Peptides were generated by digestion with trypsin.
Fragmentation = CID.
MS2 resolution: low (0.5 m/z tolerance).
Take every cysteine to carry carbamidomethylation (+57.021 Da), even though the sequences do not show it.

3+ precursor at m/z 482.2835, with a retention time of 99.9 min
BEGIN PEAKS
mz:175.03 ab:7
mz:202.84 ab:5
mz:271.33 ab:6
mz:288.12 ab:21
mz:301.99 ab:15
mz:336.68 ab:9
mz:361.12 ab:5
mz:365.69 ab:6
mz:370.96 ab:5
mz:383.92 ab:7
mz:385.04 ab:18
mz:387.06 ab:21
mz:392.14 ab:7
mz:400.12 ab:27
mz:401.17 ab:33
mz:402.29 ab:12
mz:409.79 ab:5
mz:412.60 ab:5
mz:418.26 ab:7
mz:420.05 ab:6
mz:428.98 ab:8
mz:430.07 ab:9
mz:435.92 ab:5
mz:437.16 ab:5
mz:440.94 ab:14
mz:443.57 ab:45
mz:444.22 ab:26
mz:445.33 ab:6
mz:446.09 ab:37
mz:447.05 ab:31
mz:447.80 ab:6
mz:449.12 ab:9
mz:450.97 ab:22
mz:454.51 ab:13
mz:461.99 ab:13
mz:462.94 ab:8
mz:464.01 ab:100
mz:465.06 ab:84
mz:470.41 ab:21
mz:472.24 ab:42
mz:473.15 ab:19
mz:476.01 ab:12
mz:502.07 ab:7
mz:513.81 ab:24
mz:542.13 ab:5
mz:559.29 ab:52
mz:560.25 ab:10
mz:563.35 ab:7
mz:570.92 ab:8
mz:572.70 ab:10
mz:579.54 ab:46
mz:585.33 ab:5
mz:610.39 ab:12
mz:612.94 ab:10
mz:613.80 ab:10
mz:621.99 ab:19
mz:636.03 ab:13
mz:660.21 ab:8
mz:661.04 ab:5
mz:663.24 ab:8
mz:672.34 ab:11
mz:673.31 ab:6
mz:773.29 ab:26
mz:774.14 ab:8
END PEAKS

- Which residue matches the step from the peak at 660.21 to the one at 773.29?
  Measured gap 113.08 versus residue mass 113.08: a match to leucine or isoleucine (L/I).

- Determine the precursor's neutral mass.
  That works out to 1443.829 Da: (m/z − 1.00728) × 3.

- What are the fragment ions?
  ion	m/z
y2	288.12
y3	401.17
y4	472.24
y5	559.29
y6	672.34
y6++	336.68
y8++	428.98
y12++	621.99
b3	301.99
b5	502.07
b7	660.21
b8	773.29
b8++	387.06
b9++	443.57
b12++	579.54
b13++	636.03
y12-H2O++	612.94
b11-H2O++	513.81
a4	361.12
y3 isotope	402.29
y5 isotope	560.25
y6 isotope	673.31
b8 isotope	774.14

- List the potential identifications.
  1) SDVSLSALLSALLR (confident, 99%)

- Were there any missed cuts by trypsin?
  Count: 0.

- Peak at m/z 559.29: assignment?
  The peak at m/z 559.29 is the ion y5, which here means the last 5 residues (SALLR), charge 1+.